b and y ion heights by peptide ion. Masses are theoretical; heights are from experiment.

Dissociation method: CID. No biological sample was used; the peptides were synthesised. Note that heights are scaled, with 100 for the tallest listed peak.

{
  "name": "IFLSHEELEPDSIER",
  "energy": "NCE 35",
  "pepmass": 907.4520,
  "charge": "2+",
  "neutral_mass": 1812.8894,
  "msms": [[304.16,2.00,"y2"],[374.24,1.00,"b3"],[417.25,1.00,"y3"],[485.26,2.00,"b8++"],[504.28,38.99,"y4"],[598.33,8.00,"b5"],[619.30,2.00,"y5"],[677.32,14.00,"y11++"],[699.33,5.00,"b12++"],[716.36,100.00,"y6"],[720.83,12.00,"y12++"],[727.38,18.99,"b6"],[755.87,1.00,"b13++"],[777.38,12.00,"y13++"],[820.40,2.00,"b14++"],[845.40,40.99,"y7"],[850.91,6.00,"y14++"],[856.42,20.00,"b7"],[958.48,30.00,"y8"],[969.50,23.00,"b8"],[1087.53,39.99,"y9"],[1098.55,58.01,"b9"],[1216.57,41.99,"y10"],[1310.63,13.00,"b11"],[1353.63,14.00,"y11"],[1440.66,11.00,"y12"],[1510.74,1.00,"b13"],[1553.74,3.00,"y13"],[1639.79,3.00,"b14"]]
}

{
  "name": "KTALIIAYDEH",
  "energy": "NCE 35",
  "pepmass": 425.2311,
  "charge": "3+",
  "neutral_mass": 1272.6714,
  "msms": [[156.08,2.00,"y1"],[264.18,2.00,"b5++"],[282.11,17.00,"y4++"],[285.12,2.00,"y2"],[317.63,39.99,"y5++"],[320.72,48.00,"b6++"],[356.24,60.01,"b7++"],[374.17,66.99,"y6++"],[400.15,18.01,"y3"],[414.27,9.00,"b4"],[437.77,6.00,"b8++"],[495.29,2.00,"b9++"],[527.36,100.00,"b5"],[559.81,5.00,"b10++"],[563.21,77.98,"y4"],[573.30,1.00,"y10++"],[634.25,72.02,"y5"],[640.44,47.00,"b6"],[711.48,10.00,"b7"],[747.33,7.00,"y6"]]
}

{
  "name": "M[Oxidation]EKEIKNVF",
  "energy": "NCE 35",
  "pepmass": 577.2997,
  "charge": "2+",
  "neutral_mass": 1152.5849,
  "msms": [[265.15,7.00,"y2"],[277.09,6.00,"b2"],[324.16,3.00,"b5++"],[379.20,3.00,"y3"],[388.20,8.00,"b6++"],[405.18,4.00,"b3"],[439.26,7.00,"y7++"],[445.23,16.00,"b7++"],[494.76,100.00,"b8++"],[503.78,7.00,"y8++"],[507.29,10.00,"y4"],[534.22,11.00,"b4"],[620.38,6.00,"y5"],[647.31,35.01,"b5"],[749.42,9.00,"y6"],[775.40,28.00,"b6"],[877.51,8.00,"y7"],[889.44,4.00,"b7"],[988.51,2.00,"b8"]]
}

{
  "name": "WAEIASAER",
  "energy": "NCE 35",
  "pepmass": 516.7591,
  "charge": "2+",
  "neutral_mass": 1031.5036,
  "msms": [[175.12,6.00,"y1"],[231.62,2.00,"y4++"],[258.12,34.01,"b2"],[304.16,7.00,"y2"],[323.68,3.00,"y6++"],[375.20,12.00,"y3"],[387.17,34.01,"b3"],[388.20,8.00,"y7++"],[423.72,3.00,"y8++"],[462.23,42.99,"y4"],[500.25,32.01,"b4"],[533.27,75.98,"y5"],[571.29,17.00,"b5"],[646.35,50.98,"y6"],[658.32,4.00,"b6"],[729.36,2.00,"b7"],[775.39,100.00,"y7"],[846.43,14.00,"y8"],[858.40,4.00,"b8"]]
}